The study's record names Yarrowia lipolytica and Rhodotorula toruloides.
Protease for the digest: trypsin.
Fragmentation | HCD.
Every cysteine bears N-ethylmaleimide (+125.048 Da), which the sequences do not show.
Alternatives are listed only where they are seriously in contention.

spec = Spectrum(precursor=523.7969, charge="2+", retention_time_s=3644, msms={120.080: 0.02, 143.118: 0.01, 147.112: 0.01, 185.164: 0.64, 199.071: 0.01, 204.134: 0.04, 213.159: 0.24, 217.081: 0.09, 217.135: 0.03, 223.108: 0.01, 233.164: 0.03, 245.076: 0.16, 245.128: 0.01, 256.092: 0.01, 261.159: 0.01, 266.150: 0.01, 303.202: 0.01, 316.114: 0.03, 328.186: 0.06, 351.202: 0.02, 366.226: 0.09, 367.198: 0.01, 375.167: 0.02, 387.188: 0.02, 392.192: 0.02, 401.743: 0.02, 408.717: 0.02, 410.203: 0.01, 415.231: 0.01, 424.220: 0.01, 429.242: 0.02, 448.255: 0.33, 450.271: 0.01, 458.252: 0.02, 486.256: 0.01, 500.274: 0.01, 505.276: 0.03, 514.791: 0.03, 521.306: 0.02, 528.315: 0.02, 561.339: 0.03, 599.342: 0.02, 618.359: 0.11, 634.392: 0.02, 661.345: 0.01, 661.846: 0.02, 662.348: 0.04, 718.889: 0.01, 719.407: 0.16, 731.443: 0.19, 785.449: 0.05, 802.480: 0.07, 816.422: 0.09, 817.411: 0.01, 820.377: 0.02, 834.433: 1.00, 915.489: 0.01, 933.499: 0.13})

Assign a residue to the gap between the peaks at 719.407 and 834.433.
The distance between the peaks is 115.026, which fits the residue mass of aspartate (D), 115.027.

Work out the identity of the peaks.
147.112 [y1 +K], 204.134 [y2 +G], 351.202 [y3 +F], 448.255 [y4 +P], 561.339 [y5 +L], 618.359 [y6 +G], 719.407 [y7 +T], 834.433 [y8 +D], 933.499 [y9 +V], 213.159 [b2 +LV], 328.186 [b3 +D], 486.256 [b5 +TG], 599.342 [b6 +L], 816.422 [y8-H2O], 817.411 [y8-NH3], 408.717 [y8-H2O++], 915.489 [y9-H2O], 458.252 [y9-H2O++], 185.164 [a2], 514.791 [p-H2O++], 199.071 [internal-DT-H2O], 217.081 [internal-DT], 245.128 [internal-PF], 387.188 [internal-DTGL], 415.231 [internal-GLPF], 120.080 [imm F]

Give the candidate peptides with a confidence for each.
LVDTGLPFGK
Chance of being right: 0.99

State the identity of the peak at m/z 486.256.
m/z 486.256, ion b5, the first 5 residues (LVDTG), charge 1+.

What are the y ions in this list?
y1, y2, y3, y4, y5, y6, y7, y8 and y9.

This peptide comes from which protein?
Nucleolar protein 2 (FGENESH: predicted gene_17.93, A0A0K3CP38, Rhodotorula toruloides), residues 621 to 630; the same sequence is also encoded elsewhere (other genes: 3).

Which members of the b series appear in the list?
b2, b3, b5 and b6.